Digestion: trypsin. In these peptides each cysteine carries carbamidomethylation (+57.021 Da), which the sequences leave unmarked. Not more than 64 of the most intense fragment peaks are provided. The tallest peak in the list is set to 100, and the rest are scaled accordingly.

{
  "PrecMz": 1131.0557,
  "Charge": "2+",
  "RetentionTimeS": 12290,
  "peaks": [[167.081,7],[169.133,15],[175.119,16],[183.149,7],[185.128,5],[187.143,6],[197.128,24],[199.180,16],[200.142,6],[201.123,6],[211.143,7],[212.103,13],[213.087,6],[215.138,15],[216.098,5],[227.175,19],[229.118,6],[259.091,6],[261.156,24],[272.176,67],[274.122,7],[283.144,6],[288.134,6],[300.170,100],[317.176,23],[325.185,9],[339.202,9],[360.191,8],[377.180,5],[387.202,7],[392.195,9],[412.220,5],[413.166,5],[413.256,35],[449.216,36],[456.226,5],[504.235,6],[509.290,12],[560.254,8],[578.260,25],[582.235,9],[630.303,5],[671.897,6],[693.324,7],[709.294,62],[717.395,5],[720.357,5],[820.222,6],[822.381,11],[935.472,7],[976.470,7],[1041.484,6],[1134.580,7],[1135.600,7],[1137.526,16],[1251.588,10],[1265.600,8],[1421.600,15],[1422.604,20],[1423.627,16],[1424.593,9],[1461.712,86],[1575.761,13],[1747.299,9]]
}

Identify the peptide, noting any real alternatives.
WLLLCNPNLSDLIMEGMGGK (near certain)

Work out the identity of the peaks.
internal LL-CO	199.180
internal LS	201.123
internal NP	212.103
internal LL	227.175
internal DL	229.118
y3	261.156
a2	272.176
internal LC	274.122
b2	300.170
internal PNL	325.185
internal LLC	387.202
y4	392.195
internal PNLS	412.220
b3	413.256
y5	449.216
y6-H2O	560.254
y6	578.260
y7	709.294
y8	822.381
y9	935.472
y11	1137.526
y14	1461.712
y15	1575.761

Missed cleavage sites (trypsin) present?
None were missed.